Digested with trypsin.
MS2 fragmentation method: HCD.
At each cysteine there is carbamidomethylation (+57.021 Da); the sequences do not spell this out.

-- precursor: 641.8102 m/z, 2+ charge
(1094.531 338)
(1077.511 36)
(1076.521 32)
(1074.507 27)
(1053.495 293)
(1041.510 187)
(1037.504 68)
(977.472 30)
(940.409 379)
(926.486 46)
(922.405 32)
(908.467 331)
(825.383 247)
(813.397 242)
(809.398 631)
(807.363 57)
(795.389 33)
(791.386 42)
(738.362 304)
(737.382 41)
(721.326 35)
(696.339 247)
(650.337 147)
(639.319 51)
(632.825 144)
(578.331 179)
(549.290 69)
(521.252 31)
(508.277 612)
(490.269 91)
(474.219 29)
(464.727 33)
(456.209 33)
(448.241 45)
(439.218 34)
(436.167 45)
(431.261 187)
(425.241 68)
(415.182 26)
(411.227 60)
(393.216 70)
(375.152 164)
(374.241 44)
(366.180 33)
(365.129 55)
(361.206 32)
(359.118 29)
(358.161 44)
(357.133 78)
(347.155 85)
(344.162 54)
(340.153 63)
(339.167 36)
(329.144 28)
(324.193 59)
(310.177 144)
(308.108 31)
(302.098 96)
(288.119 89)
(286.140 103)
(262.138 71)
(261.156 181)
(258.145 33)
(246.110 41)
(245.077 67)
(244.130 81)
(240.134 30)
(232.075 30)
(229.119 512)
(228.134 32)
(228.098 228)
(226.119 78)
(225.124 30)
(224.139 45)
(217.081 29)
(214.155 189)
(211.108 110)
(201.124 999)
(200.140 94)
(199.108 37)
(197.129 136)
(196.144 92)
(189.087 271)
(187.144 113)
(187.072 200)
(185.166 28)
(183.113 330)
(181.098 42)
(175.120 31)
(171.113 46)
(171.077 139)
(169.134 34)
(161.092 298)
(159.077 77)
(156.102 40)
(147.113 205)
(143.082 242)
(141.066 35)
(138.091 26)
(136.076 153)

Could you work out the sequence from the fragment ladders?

The precursor m/z of 641.8102 at charge 2+ translates to a neutral mass of 1281.606 Da.

Stepping through the y ions from the C-terminus, beginning from water plus a proton (19.018):
y1 147.113: +128.095 = K
y2 261.156: +114.043 = N
y3 374.241: +113.085 = L/I
y4 431.261: +57.020 = G
y5 578.331: +147.070 = F
y6 738.362: +160.031 = C(+57.02)
y7 809.398: +71.036 = A
y8 908.467: +99.069 = V
y9 1037.504: +129.037 = E
y10 1094.531: +57.027 = G
Gap from the last y ion to MH+: 188.08 = a gap, perhaps S + T

Reading from the N-terminal end, the b series starts at a proton (1.007):
b2 189.087: +188.080 = a gap, perhaps G + M, or S + T
b3 246.110: +57.023 = G
b4 375.152: +129.042 = E
b5 474.219: +99.067 = V

These steps get as far as (188.080 Da)GEVACFGLNK, leaving the gaps open. Leu and Ile weigh the same, so both are written L.

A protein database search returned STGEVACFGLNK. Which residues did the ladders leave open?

The gap of 188.080 is ST, calculated 188.080.
Its calculated mass is 1281.602 Da, and the precursor gives 1281.606.

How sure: high
Peak labels:
ion	m/z
y(1)	147.113
a(2)	161.092
b(2)-H2O	171.077
b(2)	189.087
b(3)-H2O	228.098
y(2)-NH3	244.130
b(3)	246.110
y(2)	261.156
internal GEV	286.140
internal TGE	288.119
a(4)	347.155
internal CFG	365.129
y(3)	374.241
b(4)	375.152
y(4)	431.261
internal ACFG	436.167
b(5)-H2O	456.209
b(5)	474.219
y(5)	578.331
y(6)	738.362
y(7)	809.398
y(8)	908.467
y(9)	1037.504
y(10)-H2O	1076.521
y(10)-NH3	1077.511
y(10)	1094.531